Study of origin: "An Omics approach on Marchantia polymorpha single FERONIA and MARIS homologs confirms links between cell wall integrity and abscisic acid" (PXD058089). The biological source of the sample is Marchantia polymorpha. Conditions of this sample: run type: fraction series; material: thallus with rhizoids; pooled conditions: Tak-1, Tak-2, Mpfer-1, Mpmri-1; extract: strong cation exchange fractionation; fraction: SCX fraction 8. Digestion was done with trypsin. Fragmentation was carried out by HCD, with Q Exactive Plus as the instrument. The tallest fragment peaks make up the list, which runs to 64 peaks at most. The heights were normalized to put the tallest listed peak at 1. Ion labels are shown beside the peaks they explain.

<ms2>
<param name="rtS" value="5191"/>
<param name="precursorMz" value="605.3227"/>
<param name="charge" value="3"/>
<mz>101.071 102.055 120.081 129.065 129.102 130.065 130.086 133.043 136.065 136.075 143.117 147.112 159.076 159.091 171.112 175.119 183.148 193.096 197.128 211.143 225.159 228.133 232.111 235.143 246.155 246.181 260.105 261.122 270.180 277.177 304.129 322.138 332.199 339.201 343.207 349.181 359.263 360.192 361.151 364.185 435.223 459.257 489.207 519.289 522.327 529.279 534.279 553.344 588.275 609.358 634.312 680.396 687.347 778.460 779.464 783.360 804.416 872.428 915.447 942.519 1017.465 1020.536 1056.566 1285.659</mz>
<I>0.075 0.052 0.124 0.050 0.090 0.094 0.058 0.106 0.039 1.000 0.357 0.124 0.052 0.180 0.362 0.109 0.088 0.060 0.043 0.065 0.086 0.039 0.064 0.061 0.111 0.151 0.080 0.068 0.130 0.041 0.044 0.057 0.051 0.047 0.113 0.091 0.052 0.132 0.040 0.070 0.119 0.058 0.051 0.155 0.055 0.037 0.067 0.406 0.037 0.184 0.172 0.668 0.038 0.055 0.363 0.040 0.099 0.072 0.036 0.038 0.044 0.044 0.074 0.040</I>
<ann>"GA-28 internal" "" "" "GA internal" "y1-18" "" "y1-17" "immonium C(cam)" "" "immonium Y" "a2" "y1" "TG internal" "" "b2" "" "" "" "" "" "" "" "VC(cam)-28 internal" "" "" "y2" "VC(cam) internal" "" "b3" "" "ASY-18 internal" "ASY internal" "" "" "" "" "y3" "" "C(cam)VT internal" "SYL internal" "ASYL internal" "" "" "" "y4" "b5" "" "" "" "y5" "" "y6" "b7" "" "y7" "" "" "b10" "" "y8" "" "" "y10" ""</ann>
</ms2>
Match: GLVC(cam)VTGAGGYVASYLVK (99%)
Elemental formula: C82H132N20O24S
Theoretical neutral mass: 1812.9444 Da
Matched intensity: 61%
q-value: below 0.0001
Organism: Marchantia polymorpha
Precursor neutral mass: 1812.946 Da
Stretches of unproven order: G1-L2, C4-V5, T6-G7